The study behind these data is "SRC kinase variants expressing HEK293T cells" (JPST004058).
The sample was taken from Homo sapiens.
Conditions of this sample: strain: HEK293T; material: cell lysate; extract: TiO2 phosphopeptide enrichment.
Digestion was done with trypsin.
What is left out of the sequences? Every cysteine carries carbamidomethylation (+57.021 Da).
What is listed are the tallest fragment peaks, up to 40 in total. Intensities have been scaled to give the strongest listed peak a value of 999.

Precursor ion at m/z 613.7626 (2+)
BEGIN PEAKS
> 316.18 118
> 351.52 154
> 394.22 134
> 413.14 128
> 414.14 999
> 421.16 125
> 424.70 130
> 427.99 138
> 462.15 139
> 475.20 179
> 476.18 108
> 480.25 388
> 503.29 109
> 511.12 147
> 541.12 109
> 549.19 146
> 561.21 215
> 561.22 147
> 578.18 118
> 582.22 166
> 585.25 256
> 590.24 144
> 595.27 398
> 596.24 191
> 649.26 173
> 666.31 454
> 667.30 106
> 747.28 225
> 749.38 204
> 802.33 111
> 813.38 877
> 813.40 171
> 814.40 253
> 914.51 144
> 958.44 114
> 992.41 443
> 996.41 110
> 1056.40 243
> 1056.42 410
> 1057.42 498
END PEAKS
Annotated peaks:
ion	m/z
y(3)-NH3	316.18
b(3)	414.14
y(4)	480.25
b(4)	561.21
y(9)++	585.25
y(5)	595.27
y(6)	666.31
b(6)	747.28
y(7)-CH4SO	749.38
y(7)	813.38
y(8)-CH4SO	992.41
y(8)	1056.42
y(8) isotope	1057.42
Candidates:
- GIY[+79.9663]FADM[+15.9949]VSK | very high, 99%
PTMs: phosphorylation on Y3 and oxidation on M7
Monoisotopic mass: 1225.5090 Da
Cleavages seen: 6 of 9
From protein: Poly [ADP-ribose] polymerase 1 (PARP1, P09874)
Protein positions: 894-903